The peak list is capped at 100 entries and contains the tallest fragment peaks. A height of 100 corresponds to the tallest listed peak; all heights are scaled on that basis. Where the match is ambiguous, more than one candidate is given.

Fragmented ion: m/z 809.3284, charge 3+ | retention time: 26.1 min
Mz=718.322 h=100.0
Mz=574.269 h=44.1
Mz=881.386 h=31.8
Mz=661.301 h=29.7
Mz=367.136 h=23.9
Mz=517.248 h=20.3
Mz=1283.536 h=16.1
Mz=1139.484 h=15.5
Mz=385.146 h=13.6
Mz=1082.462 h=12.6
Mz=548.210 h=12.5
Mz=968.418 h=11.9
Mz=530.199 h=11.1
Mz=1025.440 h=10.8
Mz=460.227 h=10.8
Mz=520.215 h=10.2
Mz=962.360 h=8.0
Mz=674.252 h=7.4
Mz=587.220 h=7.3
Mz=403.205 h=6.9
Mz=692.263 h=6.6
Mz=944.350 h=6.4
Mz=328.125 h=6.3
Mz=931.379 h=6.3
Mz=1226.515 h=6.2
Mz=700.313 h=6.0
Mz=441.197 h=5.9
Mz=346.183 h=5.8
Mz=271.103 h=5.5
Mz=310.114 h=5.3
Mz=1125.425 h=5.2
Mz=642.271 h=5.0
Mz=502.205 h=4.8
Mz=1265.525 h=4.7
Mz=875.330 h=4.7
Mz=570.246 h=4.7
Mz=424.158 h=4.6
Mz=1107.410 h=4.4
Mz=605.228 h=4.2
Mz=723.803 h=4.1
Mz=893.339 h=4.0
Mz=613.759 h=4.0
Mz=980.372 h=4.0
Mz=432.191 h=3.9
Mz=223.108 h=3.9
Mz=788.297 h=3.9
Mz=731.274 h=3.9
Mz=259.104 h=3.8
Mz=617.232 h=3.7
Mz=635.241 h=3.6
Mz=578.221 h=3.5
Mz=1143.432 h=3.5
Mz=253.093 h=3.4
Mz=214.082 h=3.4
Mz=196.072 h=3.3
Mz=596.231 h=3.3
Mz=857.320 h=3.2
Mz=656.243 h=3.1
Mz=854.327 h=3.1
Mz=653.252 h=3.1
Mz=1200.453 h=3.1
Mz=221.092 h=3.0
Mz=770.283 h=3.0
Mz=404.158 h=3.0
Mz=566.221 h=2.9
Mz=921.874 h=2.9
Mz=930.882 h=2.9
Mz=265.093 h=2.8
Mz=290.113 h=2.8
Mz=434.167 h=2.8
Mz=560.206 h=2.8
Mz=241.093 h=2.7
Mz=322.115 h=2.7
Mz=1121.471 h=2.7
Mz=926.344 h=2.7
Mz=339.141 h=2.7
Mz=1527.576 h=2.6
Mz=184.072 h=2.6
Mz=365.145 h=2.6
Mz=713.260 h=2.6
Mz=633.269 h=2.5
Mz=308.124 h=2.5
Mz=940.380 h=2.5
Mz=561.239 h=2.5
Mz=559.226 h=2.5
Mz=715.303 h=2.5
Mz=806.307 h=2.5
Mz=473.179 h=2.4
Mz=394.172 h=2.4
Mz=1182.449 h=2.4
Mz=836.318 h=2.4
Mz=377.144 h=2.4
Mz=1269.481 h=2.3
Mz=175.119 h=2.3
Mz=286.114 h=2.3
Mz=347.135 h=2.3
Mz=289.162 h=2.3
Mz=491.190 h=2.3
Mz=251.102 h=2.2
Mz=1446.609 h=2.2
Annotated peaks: y1 = 175.119, y3 = 289.162, y4 = 346.183, y5 = 403.205, y6 = 460.227, y7 = 517.248, y8 = 574.269, y9 = 661.301, y10 = 718.322, y11 = 881.386, y11^2+ = 441.197, y12 = 968.418, y13 = 1025.440, y14 = 1082.462, y15 = 1139.484, y15^2+ = 570.246, y16 = 1226.515, y16^2+ = 613.759, y17 = 1283.536, y17^2+ = 642.271, y18 = 1446.609, y18^2+ = 723.803, b3 = 214.082, b4 = 271.103, b5 = 328.125, b6 = 385.146, b7 = 548.210, b8 = 605.228, b9 = 692.263, b11 = 806.307, b12 = 893.339, b13 = 980.372, b14 = 1143.432, b15 = 1200.453, y10-H2O = 700.313, y11-H2O^2+ = 432.191, y15-H2O = 1121.471, y15-H2O^2+ = 561.239, y17-H2O = 1265.525, y17-H2O^2+ = 633.269, y24-H2O^2+ = 930.882, b3-H2O = 196.072, b4-H2O = 253.093, b5-H2O = 310.114, b6-H2O = 367.136, b7-H2O = 530.199, b8-H2O = 587.220, b9-H2O = 674.252, b10-H2O = 731.274, b11-H2O = 788.297, b12-H2O = 875.330, b13-H2O = 962.360, b14-H2O = 1125.425, b15-H2O = 1182.449, b16-H2O = 1269.481, b20-H2O = 1527.576, a7 = 520.215, internal GY = 221.092, internal SY-CO = 223.108, internal SY = 251.102, internal GSGG = 259.104, internal YGS-H2O = 290.113, internal YGS = 308.124, internal GYGS = 365.145, y24-H2O^2+ 13C = 931.379
Peptide call: (+42.01)-GGGGGGYGSGGSSYGSGGGSYGSGGGGGGGR (prob. 99%)
Modifications: acetylation on the N-terminus; Formula: C95H136N34O42; Monoisotopic mass: 2424.9551 Da; Share of listed intensity explained: 84%; Protein match: Keratin, type II cytoskeletal 1 (KRT1, P04264)

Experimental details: The sample material stems from Homo sapiens. Digestion of the proteins employed trypsin. Precursor fragmentation: HCD.